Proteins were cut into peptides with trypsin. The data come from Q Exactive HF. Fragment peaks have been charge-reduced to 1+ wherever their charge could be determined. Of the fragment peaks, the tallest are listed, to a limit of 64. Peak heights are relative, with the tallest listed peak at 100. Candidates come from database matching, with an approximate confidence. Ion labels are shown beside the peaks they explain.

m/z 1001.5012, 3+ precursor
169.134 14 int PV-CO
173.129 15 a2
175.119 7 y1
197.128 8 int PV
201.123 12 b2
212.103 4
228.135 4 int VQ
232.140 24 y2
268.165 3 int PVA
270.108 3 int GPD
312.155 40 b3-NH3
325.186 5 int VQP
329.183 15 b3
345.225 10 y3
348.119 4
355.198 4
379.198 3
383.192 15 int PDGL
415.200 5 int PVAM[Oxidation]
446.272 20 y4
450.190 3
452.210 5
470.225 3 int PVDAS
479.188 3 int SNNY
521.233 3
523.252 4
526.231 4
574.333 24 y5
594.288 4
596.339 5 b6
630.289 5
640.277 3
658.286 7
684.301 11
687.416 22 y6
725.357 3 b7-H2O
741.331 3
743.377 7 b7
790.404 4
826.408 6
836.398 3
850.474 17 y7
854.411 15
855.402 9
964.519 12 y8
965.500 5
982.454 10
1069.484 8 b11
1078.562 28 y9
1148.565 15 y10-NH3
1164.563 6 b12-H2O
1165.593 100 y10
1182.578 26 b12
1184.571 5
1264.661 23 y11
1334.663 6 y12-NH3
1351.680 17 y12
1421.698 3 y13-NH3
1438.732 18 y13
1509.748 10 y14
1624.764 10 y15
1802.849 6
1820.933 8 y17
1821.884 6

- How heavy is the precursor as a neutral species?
  3001.482 Da, from (m/z − 1.00728) × 3.

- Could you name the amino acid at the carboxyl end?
  R (arginine).

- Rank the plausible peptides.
  #1 TVQPVAM[Oxidation]GPDGLPVDASSVSNNYIQTLGR (99%)

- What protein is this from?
  Catenin delta-1 (CTNND1, O60716), residues 152 to 180.